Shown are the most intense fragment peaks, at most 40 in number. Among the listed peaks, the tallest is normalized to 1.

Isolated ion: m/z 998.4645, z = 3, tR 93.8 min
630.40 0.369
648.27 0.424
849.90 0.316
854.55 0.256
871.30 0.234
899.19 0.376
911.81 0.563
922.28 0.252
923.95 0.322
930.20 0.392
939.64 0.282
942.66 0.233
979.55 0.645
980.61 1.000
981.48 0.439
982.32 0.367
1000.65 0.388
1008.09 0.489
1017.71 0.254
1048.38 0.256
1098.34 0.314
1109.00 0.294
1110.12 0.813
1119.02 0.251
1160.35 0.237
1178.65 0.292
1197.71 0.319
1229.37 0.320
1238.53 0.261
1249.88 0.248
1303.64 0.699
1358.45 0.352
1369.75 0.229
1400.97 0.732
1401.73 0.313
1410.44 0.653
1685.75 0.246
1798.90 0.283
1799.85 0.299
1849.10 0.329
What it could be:
1. IEQGDDVEIVDDVAEAVESGQ[Deamidated]EEFTIR (25%)
2. IEQ[Deamidated]GDDVEIVDDVAEAVESGQEEFTIR (10%)
Precursor neutral mass: 2992.372 Da
Annotation (best match):
630.40 0.369 none
648.27 0.424 y11++ or y5-NH3+
849.90 0.316 b16++
854.55 0.256 none
871.30 0.234 none
899.19 0.376 b17++
911.81 0.563 none
922.28 0.252 none
923.95 0.322 none
930.20 0.392 none
939.64 0.282 y17-H2O++
942.66 0.233 none
979.55 0.645 none
980.61 1.000 y8+
981.48 0.439 y8+ 13C
982.32 0.367 none
1000.65 0.388 none
1008.09 0.489 none
1017.71 0.254 none
1048.38 0.256 none
1098.34 0.314 b10+
1109.00 0.294 none
1110.12 0.813 none
1119.02 0.251 y20++
1160.35 0.237 none
1178.65 0.292 y10-H2O+
1197.71 0.319 none
1229.37 0.320 b23++
1238.53 0.261 none
1249.88 0.248 none
1303.64 0.699 none
1358.45 0.352 none
1369.75 0.229 none
1400.97 0.732 none
1401.73 0.313 none
1410.44 0.653 b26++
1685.75 0.246 none
1798.90 0.283 none
1799.85 0.299 none
1849.10 0.329 none

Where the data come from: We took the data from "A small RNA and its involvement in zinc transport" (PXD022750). The sample originates from Haloferax volcanii. Sample details: strain: H66; genotype: wild type; material: cells; extract: cytosolic fraction; medium: Hv-Ca medium with uracil; time: exponential phase (OD650 0.6-0.74). The proteins were cleaved with trypsin. MS2 spectra: CID, acquired on LTQ Orbitrap Velos. The fragment scans are low resolution (about ±0.5 m/z).